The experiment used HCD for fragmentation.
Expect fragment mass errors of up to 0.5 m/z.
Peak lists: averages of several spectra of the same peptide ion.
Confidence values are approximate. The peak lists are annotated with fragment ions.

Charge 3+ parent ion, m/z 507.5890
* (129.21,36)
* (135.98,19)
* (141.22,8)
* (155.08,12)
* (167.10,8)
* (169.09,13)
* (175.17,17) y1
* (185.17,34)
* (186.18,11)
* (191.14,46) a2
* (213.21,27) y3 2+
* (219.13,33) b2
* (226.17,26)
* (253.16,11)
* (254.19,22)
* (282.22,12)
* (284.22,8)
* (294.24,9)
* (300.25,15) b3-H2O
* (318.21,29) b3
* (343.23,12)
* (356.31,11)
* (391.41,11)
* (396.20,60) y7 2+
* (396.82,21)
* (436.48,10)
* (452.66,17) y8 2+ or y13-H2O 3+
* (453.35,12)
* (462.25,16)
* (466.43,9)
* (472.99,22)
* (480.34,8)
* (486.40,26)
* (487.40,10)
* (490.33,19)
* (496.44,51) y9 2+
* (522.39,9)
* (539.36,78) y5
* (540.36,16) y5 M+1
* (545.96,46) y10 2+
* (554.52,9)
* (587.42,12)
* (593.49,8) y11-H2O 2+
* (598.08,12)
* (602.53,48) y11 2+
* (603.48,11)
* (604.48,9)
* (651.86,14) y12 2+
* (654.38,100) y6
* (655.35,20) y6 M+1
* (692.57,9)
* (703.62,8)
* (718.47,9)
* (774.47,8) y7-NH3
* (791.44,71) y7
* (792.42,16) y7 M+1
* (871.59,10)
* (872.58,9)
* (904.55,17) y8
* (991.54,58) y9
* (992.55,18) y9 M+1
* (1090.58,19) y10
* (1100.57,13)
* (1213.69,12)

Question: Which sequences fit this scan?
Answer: M(ox)AVLVSLHDGGSYR
Confidence: 99%

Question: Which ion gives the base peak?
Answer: You are looking at y6 at m/z 654.38, which corresponds to the last 6 residues (DGGSYR), charge 1+.